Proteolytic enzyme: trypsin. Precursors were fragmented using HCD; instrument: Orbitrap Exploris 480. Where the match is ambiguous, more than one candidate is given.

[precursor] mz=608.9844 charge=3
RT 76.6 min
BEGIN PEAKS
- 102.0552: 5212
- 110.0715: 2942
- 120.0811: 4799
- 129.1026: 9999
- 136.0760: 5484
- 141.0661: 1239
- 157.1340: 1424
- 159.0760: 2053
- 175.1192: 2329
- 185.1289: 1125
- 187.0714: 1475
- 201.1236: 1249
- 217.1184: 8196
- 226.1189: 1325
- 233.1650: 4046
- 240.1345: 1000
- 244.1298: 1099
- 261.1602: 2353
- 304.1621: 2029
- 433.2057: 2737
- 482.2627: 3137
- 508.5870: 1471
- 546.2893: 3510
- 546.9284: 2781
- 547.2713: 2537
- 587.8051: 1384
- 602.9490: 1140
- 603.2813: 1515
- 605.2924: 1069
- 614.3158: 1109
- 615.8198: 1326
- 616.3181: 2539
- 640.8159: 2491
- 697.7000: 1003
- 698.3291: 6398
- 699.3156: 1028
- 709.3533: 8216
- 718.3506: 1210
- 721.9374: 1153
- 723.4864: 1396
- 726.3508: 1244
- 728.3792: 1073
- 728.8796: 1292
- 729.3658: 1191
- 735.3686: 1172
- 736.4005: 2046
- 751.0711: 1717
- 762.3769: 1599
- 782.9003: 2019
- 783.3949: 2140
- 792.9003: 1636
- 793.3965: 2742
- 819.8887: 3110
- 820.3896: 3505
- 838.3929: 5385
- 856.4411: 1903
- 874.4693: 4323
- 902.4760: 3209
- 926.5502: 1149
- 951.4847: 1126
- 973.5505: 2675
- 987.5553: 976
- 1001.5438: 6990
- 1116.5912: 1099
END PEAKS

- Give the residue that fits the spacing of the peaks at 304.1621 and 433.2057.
  Observed difference: 129.0436. Matching residue: glutamate (E). Residue mass: 129.0426.

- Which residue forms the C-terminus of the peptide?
  R, arginine.

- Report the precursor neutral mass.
  Evaluating 3 × (m/z − 1.00728) gives 1823.931 Da.

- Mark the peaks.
  102.0552 = imm(E); 120.0811 = imm(F); 136.0760 = imm(Y); 175.1192 = y1; 233.1650 = a2; 261.1602 = b2; 304.1621 = y2; 433.2057 = y3; 546.2893 = y4; 709.3533 = y5; 726.3508 = y11++; 782.9003 = y12++; 783.3949 = y12++ 13C; 820.3896 = y6-H2O; 838.3929 = y6; 856.4411 = y13++; 874.4693 = b7; 951.4847 = y7; 987.5553 = b8; 1116.5912 = b9

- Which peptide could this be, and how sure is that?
  LFLKEDQLEYLEER
Chance of being right: 99%
Also possible: n/a